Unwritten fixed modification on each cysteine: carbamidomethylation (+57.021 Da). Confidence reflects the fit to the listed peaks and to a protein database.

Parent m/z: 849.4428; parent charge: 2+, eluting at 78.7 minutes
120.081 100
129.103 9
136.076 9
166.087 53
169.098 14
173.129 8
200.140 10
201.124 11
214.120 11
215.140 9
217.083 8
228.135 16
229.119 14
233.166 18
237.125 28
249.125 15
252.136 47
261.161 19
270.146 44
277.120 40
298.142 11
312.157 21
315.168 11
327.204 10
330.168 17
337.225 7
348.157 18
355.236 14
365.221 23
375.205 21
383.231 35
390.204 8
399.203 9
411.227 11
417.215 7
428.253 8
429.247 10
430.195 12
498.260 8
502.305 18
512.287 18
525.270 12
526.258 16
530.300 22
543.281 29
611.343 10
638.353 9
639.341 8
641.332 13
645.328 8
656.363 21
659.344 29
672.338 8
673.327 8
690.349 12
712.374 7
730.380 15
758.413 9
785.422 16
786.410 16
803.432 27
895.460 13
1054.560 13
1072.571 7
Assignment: IDTVNLFPATLFEAF [0.99]
Elemental formula: C82H120N16O23 | Mass error: -0.1 ppm | Intensity explained: 79% | Cleavages seen: 8 of 14 | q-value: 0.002 | Protein's organism: Zalophus californianus | Observed mass: 1696.871 Da | Peptide ends: one end was not made by the enzyme | Residues whose order the peaks leave open: I1-D2, V4-N5, P8-T10, L11-E13
Assigned peaks:
| m/z | ion |
|---|---|
| 120.081 | Imm-F |
| 166.087 | y1 |
| 252.136 | int. PAT-H2O |
| 270.146 | int. PAT |
| 277.120 | int. FE |
| 383.231 | int. PATL |
| 659.344 | int. PATLFE |
| 543.281 | b5 |
| 237.125 | y2 |
| 803.432 | b7 |
| 530.300 | int. PATLF |
| 312.157 | b3-H2O |
| 375.205 | int. NLF |
| 656.363 | b6 |
| 261.161 | int. LF |
| 348.157 | y3-H2O |
| 233.166 | int. LF-CO |
| 330.168 | b3 |
| 785.422 | b7-H2O |
| 228.135 | int. NL |
| 786.410 | b7-NH3 |
| 526.258 | b5-NH3 |
| 249.125 | int. FE-CO |
| 229.119 | b2 |
| 169.098 | int. PA |
| 1054.560 | b10-H2O |
| 895.460 | y8 |
| 430.195 | int. DTVN |
| 525.270 | b5-H2O |
| 315.168 | int. TVN |
| 214.120 | int. VN |
| 201.124 | a2 |
| 411.227 | b4-H2O |
| 327.204 | int. VNL |
| 200.140 | int. NL-CO |
| 638.353 | b6-H2O |
| 215.140 | int. TL |
| 217.083 | int. DT |
| 639.341 | b6-NH3 |
| 428.253 | int. TVNL |
| 390.204 | int. LFE |
| 417.215 | int. FPAT |
| 1072.571 | b10 |

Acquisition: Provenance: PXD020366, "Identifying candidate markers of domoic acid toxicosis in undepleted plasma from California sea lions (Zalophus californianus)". The origin of the sample is Zalophus californianus. The sample: material: plasma, undepleted. The proteins underwent trypsin digestion. Acquired on Orbitrap Fusion Lumos.